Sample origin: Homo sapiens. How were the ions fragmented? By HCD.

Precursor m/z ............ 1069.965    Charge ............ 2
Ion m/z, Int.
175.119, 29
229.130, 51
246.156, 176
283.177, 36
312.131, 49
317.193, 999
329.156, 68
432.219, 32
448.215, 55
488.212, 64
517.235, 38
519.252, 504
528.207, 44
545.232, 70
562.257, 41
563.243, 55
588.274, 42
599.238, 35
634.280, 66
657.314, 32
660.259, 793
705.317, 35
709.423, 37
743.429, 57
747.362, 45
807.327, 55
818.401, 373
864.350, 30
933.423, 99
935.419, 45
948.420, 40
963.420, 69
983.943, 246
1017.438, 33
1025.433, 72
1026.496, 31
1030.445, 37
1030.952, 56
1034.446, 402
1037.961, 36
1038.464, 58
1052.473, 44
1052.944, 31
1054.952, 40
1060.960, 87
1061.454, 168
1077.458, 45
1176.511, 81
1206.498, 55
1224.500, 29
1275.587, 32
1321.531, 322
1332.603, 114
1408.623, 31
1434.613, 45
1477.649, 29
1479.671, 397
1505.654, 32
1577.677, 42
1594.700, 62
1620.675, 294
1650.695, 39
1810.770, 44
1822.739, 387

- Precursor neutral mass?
  A neutral mass of 2137.915 Da follows from (m/z − 1.00728) × 2.

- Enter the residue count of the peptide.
  Peptide length = 20 residues.

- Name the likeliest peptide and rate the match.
  GDRSEDFGVNEDLADSDARA, very high, 99%

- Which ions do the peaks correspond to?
  246.156  y2
317.193  y3
432.219  y4
519.252  y5
634.280  y6
705.317  y7
818.401  y8
933.423  y9
1176.511  y11
1275.587  y12
1332.603  y13
1479.671  y14
1594.700  y15
1810.770  y17
983.943  y18 2+
329.156  b3
545.232  b5
660.259  b6
807.327  b7
864.350  b8
963.420  b9
1077.458  b10
1206.498  b11
1321.531  b12
1434.613  b13
1505.654  b14
1620.675  b15
1822.739  b17
1025.433  b19 2+
229.130  y2-NH3
1577.677  y15-NH3
312.131  b3-NH3
528.207  b5-NH3
517.235  a5
935.419  a9
1477.649  a14
1060.960  precursor-H2O 2+
1061.454  precursor-NH3 2+
488.212  internal-DRSE

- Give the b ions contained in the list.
  b3, b5, b6, b7, b8, b9, b10, b11, b12, b13, b14, b15, b17 and b19.

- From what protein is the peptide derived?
  Annexin A1 (ANXA1, P04083), residues 186 to 205.

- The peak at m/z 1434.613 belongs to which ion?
  The peak at m/z 1434.613 is b13: the first 13 residues (GDRSEDFGVNEDL), charge 1+.

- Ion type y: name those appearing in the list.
  y2, y3, y4, y5, y6, y7, y8, y9, y11, y12, y13, y14, y15, y17 and y18.